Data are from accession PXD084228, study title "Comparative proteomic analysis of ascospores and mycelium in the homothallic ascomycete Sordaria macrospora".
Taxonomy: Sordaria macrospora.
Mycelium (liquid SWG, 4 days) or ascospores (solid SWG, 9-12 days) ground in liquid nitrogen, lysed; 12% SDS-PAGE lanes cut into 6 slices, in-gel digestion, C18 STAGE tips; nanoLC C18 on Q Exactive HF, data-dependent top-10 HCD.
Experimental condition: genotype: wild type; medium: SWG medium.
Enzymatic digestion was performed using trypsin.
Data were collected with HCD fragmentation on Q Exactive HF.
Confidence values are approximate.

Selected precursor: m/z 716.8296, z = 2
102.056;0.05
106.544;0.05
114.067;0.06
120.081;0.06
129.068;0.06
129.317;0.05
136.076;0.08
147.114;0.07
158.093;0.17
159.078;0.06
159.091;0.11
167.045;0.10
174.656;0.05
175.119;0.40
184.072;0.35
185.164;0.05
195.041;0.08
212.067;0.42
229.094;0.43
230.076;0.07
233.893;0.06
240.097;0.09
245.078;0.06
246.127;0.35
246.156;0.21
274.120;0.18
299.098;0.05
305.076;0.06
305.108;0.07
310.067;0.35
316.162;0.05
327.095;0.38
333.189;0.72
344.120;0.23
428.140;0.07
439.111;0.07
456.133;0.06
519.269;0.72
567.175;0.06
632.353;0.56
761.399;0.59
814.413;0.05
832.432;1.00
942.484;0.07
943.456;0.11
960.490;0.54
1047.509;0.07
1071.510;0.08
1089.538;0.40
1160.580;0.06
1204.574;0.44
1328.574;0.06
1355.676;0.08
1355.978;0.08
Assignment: NNDEQAELWSAR
Match confidence: 0.99
Formula: C59H89N19O23 | Theoretical neutral mass: 1431.6379 Da | Backbone bonds with an ion: 10 of 11 | Source protein: D-lactate dehydrogenase (cytochrome) (SMACR_00187, A0A8S9A489) | Order taken from the database: none
Annotation: y1 (175.119); y2 (246.156); y3 (333.189); y4 (519.269); y5 (632.353); y6 (761.399); y7 (832.432); y8 (960.490); y9 (1089.538); y10 (1204.574); b2 (229.094); b3 (344.120); y1-NH3 (158.093); y3-NH3 (316.162); y7-H2O (814.413); y8-H2O (942.484); y8-NH3 (943.456); b2-NH3 (212.067); b3-NH3 (327.095); b4-NH3 (456.133); int(SA) (159.078); int(ND) (230.076); int(DE) (245.078); int(WS) (274.120); imm E (102.056); imm W (159.091)